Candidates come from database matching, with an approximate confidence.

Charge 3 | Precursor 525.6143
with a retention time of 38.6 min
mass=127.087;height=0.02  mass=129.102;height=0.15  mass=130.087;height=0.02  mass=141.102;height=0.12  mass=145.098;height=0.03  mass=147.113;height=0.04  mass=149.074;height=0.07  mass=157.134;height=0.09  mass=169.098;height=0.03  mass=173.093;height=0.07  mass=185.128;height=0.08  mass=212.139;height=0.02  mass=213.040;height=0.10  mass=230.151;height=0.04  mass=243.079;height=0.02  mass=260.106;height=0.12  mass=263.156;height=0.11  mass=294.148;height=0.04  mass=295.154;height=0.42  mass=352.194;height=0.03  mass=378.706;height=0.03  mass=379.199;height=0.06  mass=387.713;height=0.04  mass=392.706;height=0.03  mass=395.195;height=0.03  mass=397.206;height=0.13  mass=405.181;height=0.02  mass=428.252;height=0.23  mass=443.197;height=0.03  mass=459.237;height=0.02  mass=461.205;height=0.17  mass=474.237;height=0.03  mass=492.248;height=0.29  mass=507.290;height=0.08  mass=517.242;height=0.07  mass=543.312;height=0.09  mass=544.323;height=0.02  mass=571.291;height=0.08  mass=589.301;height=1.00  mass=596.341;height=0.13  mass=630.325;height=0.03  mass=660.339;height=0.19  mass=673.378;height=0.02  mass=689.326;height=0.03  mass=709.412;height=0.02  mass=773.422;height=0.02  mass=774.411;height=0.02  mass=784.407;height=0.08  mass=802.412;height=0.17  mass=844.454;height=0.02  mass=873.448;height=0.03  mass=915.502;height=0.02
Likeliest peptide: MQKEITALAPPTM[+15.9949]K, probability 0.99
Molecular formula: C68H119N17O21S2; Monoisotopic mass: 1573.8208 Da; Mass error: +0.2 ppm; Matched intensity: 79%; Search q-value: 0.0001; Precursor neutral mass: 1573.821 Da; Order not shown by the fragments: M1-Q2, K3-E4
Interpreted peaks: 147.113 = y1; 294.148 = y2; 395.195 = y3; 492.248 = y4; 589.301 = y5; 295.154 = y5^2+; 660.339 = y6; 773.422 = y7; 844.454 = y8; 260.106 = b2; 517.242 = b4; 630.325 = b5; 802.412 = b7; 915.502 = b8; 129.102 = y1-18; 130.087 = y1-17; 230.151 = y2-64; 428.252 = y4-64; 474.237 = y4-18; 571.291 = y5-18; 263.156 = y5-64^2+; 596.341 = y6-64; 243.079 = b2-17; 784.407 = b7-18; 392.706 = b7-18^2+; 141.102 = int. AP-28; 145.098 = int. TA-28; 157.134 = int. AL-28; 169.098 = int. AP; 173.093 = int. TA; 185.128 = int. AL; 443.197 = int. PPTM[+15.9949]

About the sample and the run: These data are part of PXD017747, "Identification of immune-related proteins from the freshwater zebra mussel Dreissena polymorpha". The sample was obtained from Dreissena polymorpha. The peptides come from proteins digested with trypsin. The peptides were measured on Q Exactive HF.